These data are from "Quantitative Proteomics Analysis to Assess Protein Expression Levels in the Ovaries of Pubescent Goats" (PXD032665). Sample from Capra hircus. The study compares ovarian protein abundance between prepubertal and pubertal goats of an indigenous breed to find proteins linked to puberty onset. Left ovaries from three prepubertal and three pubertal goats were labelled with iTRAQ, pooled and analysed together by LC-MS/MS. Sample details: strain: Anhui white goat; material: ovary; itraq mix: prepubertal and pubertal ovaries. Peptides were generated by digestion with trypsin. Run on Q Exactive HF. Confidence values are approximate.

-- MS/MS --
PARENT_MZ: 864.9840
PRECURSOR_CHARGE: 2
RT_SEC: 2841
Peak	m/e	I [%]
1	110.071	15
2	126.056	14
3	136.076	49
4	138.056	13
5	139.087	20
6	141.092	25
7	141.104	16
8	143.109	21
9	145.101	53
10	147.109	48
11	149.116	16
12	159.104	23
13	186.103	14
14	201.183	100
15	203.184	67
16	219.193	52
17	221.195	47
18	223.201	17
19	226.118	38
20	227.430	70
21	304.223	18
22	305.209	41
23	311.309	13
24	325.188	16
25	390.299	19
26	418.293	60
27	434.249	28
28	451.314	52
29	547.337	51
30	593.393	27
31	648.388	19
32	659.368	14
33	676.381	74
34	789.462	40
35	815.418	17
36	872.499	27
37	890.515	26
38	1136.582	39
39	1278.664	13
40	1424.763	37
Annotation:
451.314 → y1
593.393 → y3
418.293 → b1
547.337 → b2
676.381 → b3
789.462 → b4
890.515 → b5
1136.582 → b7
1278.664 → b9
872.499 → b5-H2O
390.299 → a1
648.388 → a3
Candidate sequences:
* [iTRAQ8plex]-LEELTMDAAK[iTRAQ8plex]	confident, 99%
PTMs: an iTRAQ 8-plex tag on the N-terminus and an iTRAQ 8-plex tag on K10; Calculated monoisotopic mass: 1727.9589 Da; Cleavages seen: 7 of 9